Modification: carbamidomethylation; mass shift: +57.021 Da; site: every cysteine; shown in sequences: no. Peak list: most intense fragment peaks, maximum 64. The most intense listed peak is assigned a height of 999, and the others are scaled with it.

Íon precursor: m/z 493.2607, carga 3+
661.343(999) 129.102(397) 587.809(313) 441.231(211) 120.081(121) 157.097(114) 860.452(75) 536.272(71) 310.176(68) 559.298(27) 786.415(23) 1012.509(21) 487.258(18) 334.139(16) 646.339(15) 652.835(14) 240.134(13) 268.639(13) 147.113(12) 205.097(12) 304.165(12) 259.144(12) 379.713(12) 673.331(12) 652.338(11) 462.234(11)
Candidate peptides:
1) GVFGEKPNLPEYK	99%
Modifications: none
Monoisotopic mass: 1476.7613 Da
Error: -0.7 ppm
Intensity explained: 96%
Bond coverage: 7 of 12
Neutral mass: 1476.760 Da
Residues the ladder does not order: G1-V2, E5-K6, P7-L9, P10-E11
Assignments: y1 = 147.113; y2 = 310.176; y4 = 536.272; y4 2+ = 268.639; y7 = 860.452; y9 2+ = 559.298; y10 2+ = 587.809; y11 2+ = 661.343; y11 3+ = 441.231; b2 = 157.097; b3 = 304.165; y11-H2O 2+ = 652.338; y11-NH3 2+ = 652.835; a2 = 129.102; precursor-H2O 3+ = 487.258; internal FG = 205.097; internal FGE = 334.139; internal FGEK = 462.234; immonium F = 120.081

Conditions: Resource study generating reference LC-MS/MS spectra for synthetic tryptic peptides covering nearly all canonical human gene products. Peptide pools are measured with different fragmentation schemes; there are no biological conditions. Recorded for this sample: run type: standard. The technique used to fragment the peptides was HCD. Material: synthetic peptides.